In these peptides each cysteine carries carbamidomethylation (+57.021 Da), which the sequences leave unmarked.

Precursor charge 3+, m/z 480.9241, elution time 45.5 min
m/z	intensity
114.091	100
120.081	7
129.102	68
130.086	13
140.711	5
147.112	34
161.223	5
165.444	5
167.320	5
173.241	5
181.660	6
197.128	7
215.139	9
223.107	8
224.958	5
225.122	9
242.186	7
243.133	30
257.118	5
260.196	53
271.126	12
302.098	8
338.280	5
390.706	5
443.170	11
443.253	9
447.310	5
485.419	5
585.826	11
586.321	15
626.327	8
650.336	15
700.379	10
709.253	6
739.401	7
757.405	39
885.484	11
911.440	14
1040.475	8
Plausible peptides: {"(+42.01)-VEGDLKGPEVDIK": "tentative, 50%", "(+42.01)-VEGDLKGPEVDLK": "tentative, 50%"}
I/L variants: identical fragment masses.
Fragment assignments under the best match:
114.09	a1
129.10	y1-H2O
130.09	y1-NH3
147.11	y1
242.19	y2-H2O
243.13	a2
260.20	y2
271.13	b2
302.10	int(EGD)
443.17	b4
443.25	y8++
585.83	y11++
650.34	y12++
700.38	y6
739.40	y7-H2O
757.41	y7
885.48	y8

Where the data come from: The sample was sourced from Homo sapiens. Protease for the digest: trypsin. Fragmented using HCD.